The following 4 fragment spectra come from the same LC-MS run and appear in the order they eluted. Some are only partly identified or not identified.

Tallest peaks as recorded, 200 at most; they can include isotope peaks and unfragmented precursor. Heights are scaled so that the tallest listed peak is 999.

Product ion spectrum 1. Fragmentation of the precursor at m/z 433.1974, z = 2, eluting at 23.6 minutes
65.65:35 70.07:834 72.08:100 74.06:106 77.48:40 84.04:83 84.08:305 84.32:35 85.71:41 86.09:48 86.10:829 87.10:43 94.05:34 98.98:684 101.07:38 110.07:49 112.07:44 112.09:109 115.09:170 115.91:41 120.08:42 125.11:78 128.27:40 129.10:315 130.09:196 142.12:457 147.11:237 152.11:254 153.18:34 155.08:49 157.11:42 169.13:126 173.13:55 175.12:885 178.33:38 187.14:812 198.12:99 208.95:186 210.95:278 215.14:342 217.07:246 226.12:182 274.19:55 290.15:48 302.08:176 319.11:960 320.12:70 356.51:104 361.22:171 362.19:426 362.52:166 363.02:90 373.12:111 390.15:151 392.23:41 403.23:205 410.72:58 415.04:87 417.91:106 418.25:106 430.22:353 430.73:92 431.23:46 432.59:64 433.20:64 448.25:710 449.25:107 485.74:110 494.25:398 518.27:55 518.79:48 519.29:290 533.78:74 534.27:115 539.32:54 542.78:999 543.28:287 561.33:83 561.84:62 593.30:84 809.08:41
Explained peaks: none
Ranked matches: unknown
Observed mass: 864.380 Da

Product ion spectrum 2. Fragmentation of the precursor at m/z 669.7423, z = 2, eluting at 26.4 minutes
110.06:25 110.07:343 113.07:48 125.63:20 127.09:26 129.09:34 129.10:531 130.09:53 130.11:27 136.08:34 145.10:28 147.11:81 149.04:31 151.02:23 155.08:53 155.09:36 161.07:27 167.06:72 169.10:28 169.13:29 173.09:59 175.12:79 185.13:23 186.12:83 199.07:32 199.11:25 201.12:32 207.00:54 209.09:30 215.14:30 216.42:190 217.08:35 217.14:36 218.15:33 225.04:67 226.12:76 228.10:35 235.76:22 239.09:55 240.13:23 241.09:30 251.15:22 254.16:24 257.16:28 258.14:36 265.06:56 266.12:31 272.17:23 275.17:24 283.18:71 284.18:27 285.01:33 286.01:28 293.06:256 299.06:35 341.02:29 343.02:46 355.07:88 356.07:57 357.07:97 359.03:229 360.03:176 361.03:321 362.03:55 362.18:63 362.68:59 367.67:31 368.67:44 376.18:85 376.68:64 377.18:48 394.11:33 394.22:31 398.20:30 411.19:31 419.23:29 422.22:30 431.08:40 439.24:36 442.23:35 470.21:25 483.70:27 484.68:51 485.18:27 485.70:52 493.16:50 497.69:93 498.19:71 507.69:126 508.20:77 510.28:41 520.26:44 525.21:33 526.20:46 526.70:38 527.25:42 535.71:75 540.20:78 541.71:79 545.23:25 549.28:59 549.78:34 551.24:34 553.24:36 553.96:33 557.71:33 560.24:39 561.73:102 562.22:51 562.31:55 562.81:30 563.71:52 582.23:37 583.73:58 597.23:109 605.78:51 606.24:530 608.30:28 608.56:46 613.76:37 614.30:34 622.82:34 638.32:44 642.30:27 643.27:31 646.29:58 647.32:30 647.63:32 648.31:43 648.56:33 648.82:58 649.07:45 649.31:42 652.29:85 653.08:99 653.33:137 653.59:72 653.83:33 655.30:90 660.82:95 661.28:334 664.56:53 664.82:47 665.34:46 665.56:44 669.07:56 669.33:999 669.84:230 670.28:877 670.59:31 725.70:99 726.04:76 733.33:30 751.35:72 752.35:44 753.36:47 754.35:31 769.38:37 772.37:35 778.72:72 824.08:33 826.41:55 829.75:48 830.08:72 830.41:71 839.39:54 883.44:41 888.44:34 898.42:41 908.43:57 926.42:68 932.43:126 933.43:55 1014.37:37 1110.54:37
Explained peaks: none
Ranked matches: no reliable match
Observed mass: 1337.470 Da

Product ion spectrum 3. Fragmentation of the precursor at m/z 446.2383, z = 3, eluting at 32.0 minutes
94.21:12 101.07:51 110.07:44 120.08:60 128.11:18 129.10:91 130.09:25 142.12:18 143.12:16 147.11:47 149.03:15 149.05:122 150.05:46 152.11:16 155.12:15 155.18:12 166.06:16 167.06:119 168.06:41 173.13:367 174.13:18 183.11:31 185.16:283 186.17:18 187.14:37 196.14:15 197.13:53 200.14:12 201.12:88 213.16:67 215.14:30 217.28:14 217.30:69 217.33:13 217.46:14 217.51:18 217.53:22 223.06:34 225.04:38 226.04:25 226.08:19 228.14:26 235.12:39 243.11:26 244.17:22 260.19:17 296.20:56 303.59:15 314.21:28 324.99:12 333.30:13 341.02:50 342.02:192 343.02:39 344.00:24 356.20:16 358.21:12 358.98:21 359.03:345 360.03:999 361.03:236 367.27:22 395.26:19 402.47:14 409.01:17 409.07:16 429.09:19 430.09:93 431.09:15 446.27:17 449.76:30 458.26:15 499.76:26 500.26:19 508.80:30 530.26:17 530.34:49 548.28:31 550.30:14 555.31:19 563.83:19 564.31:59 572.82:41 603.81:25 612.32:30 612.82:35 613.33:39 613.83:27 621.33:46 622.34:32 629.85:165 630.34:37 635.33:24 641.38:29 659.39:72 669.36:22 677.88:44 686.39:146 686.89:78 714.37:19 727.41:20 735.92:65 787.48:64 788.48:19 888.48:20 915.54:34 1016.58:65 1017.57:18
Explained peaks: 147.11 -> y1 | 260.19 -> y2 | 613.33 -> y5 | 714.37 -> y6 | 499.76 -> y8^2 | 548.28 -> y9^2 | 129.10 -> y1-H2O | 130.09 -> y1-NH3 | 530.26 -> b9-H2O^2 | 101.07 -> a1 | 110.07 -> imm H | 120.08 -> imm F | 500.26 -> y8^2 isotope
Ranked matches:
1. QLPHFTSEHIK (tentative, 60%)
2. other (tentative, 40%)
Observed mass: 1335.693 Da

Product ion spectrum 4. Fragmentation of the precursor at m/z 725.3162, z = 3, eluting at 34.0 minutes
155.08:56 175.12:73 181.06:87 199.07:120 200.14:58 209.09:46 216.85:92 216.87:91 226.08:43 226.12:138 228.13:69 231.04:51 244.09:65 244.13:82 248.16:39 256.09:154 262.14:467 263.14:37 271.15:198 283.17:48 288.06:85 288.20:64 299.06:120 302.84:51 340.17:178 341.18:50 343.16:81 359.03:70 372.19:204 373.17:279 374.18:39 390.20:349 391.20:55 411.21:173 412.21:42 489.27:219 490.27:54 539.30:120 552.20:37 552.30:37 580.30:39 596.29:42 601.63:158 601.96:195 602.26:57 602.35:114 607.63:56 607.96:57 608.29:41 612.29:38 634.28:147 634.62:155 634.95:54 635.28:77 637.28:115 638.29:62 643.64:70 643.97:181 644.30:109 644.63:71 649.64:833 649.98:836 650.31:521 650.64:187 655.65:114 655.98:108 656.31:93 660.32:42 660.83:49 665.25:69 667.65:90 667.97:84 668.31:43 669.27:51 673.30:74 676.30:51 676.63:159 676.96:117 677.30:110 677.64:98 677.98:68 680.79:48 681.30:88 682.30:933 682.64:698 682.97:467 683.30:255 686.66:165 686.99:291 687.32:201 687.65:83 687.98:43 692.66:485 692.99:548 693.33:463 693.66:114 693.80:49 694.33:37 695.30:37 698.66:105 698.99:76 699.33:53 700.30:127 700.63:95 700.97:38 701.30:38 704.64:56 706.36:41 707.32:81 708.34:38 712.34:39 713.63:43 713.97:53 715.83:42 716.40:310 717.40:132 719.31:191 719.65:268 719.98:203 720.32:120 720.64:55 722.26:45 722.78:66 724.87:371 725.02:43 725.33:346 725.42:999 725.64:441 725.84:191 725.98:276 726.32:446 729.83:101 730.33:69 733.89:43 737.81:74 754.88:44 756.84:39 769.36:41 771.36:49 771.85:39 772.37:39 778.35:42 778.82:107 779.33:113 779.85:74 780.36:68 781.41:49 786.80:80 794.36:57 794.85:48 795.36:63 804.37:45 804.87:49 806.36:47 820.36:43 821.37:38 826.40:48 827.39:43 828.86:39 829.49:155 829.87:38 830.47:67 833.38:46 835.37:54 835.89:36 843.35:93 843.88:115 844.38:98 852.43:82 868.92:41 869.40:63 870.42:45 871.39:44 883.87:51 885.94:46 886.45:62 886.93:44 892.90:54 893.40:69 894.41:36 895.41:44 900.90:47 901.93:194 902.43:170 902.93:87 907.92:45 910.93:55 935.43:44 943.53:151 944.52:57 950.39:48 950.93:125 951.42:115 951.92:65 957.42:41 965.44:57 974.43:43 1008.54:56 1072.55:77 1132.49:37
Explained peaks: none
Ranked matches: no reliable match
Observed mass: 2172.927 Da

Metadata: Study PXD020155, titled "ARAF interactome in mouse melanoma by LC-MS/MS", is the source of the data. organism=Mus musculus. Proteins were cut into peptides with trypsin. MS2 spectra: HCD, acquired on Q Exactive HF-X.